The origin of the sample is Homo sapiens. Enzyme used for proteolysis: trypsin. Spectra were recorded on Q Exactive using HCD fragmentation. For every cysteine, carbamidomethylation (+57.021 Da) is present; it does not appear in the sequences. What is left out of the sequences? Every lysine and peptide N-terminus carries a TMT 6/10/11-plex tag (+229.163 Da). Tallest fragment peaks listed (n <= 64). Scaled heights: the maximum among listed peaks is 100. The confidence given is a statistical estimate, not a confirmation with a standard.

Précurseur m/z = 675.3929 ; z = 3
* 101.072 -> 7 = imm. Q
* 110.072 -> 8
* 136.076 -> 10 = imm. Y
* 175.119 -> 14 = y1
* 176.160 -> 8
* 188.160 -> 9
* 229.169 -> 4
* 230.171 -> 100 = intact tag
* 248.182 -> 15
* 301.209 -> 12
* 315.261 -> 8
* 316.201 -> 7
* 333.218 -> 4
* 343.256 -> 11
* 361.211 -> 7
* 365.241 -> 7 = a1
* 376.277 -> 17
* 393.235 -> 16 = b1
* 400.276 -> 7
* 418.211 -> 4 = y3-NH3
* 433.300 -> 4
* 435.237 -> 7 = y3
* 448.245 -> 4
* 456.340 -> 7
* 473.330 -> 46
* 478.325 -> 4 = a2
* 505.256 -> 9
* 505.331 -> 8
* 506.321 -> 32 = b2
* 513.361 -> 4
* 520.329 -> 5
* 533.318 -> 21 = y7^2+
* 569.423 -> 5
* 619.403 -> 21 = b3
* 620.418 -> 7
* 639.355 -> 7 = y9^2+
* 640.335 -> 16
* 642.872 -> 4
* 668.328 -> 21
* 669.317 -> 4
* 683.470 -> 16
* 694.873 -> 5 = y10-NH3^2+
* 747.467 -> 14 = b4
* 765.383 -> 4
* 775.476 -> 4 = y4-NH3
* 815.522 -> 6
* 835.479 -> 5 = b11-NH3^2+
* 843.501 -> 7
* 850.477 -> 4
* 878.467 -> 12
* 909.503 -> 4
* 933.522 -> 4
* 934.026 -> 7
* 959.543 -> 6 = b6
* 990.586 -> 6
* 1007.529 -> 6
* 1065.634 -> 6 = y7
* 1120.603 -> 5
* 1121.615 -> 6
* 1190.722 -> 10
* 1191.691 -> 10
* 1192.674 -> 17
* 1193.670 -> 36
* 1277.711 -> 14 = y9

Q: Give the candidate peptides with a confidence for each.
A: {"YLIQPDSSVKPYR": "99%"}